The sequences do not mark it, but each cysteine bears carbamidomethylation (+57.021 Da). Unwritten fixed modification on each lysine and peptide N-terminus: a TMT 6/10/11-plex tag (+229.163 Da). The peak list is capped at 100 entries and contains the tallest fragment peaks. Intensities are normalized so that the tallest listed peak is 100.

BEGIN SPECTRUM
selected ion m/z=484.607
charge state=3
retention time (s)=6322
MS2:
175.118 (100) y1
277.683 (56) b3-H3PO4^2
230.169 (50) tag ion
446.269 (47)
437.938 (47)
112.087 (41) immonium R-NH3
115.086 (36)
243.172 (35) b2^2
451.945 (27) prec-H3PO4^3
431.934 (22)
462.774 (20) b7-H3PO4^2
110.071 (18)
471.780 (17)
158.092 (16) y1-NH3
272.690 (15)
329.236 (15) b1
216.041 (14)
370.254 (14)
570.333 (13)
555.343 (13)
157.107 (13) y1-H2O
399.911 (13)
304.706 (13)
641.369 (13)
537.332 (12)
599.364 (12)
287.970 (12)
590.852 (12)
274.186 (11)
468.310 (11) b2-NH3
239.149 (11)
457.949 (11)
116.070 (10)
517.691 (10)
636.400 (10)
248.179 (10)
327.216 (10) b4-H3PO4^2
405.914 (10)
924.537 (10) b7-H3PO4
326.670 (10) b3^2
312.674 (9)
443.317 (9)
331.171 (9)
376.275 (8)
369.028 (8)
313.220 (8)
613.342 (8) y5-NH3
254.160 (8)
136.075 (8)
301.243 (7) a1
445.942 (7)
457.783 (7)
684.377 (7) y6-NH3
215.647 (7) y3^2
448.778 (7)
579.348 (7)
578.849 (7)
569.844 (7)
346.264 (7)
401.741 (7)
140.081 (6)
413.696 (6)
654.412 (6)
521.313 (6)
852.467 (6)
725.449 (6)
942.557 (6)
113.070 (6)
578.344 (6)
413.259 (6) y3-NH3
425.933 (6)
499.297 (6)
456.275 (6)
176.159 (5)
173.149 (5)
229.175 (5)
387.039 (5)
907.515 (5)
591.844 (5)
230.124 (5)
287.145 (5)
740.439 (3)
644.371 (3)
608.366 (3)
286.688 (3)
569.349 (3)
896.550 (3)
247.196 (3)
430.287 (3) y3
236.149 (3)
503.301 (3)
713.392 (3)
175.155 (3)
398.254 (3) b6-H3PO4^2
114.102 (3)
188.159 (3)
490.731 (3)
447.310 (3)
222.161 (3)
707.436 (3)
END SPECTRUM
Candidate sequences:
  VRS(+79.97)VAAEVRR (0.99)
Molecular formula: C55[13C]4H108N20[15N]O19P
Share of listed intensity explained: 39%
Cleavages seen: 5 of 9
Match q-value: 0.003
Protein's organism: Chlamydomonas reinhardtii
Residues whose order the peaks leave open: V4-E7, V8-R9

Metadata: The sample material stems from Chlamydomonas reinhardtii. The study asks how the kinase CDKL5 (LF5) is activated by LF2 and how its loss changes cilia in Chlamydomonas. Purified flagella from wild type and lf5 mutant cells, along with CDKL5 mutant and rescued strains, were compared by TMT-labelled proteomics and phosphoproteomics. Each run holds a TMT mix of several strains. The proteins were cleaved with trypsin. Spectra were acquired by HCD fragmentation.